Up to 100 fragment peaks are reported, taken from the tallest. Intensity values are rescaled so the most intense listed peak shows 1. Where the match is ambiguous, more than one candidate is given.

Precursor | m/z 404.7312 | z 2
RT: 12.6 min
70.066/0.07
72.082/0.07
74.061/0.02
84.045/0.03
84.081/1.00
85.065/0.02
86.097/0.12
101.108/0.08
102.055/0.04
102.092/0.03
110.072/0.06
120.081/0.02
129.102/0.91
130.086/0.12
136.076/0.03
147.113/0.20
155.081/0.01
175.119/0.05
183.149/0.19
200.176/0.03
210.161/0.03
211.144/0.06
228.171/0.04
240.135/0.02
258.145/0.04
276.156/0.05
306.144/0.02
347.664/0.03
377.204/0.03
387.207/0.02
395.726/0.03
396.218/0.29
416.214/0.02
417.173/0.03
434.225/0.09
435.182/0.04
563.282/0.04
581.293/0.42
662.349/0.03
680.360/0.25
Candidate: KVFGTEK (prob. 99%)
Theoretical neutral mass: 807.4491 Da
Matched intensity: 84%
Bond coverage: 6 of 6
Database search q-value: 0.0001
Source protein: Serine--glyoxylate aminotransferase (LMG27198_36260, A0A9W6GX41)
Location: 53-59
Precursor neutral mass: 807.448 Da
Residues whose order the peaks leave open: none
Fragment assignments:
72.082: Imm-V
74.061: Imm-T
84.045: Imm-E-H2O
84.081: Imm-K-NH3
101.108: a1
102.055: Imm-E
120.081: Imm-F
129.102: y1-H2O
130.086: y1-NH3
147.113: y1
200.176: a2
210.161: b2-H2O
211.144: b2-NH3
228.171: b2
258.145: y2-H2O
276.156: y2
306.144: int. FGT
377.204: y3
395.726: precursor-H2O++
396.218: precursor-NH3++
416.214: y4-H2O
434.225: y4
563.282: y5-H2O
581.293: y5
662.349: b6
680.360: y6

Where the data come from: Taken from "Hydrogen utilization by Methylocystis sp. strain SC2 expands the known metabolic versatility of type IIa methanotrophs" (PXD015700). In terms of species, the sample is from Methylocystis hydrogenophila. Recorded for this sample: strain: SC2; material: cells. Cleaved with trypsin. MS used: Q Exactive.